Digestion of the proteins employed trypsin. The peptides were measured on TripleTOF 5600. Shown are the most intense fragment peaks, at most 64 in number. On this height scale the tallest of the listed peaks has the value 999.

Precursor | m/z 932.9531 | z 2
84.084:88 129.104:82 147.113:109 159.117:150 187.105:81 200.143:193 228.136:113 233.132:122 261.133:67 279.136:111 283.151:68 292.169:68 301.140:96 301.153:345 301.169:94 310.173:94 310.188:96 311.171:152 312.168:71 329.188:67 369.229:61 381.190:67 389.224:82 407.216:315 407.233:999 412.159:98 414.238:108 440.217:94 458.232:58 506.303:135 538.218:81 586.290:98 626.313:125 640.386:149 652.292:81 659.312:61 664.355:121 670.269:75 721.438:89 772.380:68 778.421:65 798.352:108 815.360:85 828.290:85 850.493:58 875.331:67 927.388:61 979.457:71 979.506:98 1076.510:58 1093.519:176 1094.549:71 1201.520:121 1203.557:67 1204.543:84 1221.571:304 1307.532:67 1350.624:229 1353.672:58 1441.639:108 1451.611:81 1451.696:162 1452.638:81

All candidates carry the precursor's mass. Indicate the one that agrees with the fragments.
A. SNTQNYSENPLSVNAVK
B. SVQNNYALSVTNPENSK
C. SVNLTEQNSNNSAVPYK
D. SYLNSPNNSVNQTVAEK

The peptide is SVNLTEQNSNNSAVPYK (C). Matched b and y ion counts: 1 for A, 2 for B, 14 for C and 2 for D.

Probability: 99%
Fragment annotation: 147.11 y1 +K | 310.17 y2 +Y | 407.23 y3 +P | 506.30 y4 +V | 664.36 y6 +SA | 778.42 y7 +N | 1093.52 y10 +NSN | 1221.57 y11 +Q | 1350.62 y12 +E | 1451.70 y13 +T | 187.11 b2 +SV | 301.15 b3 +N | 414.24 b4 +L | 772.38 b7 +TEQ | 1076.51 y10-17 | 1203.56 y11-18 | 1204.54 y11-17 | 626.31 b6-18 | 1441.64 b14-17 | 228.14 internal-NL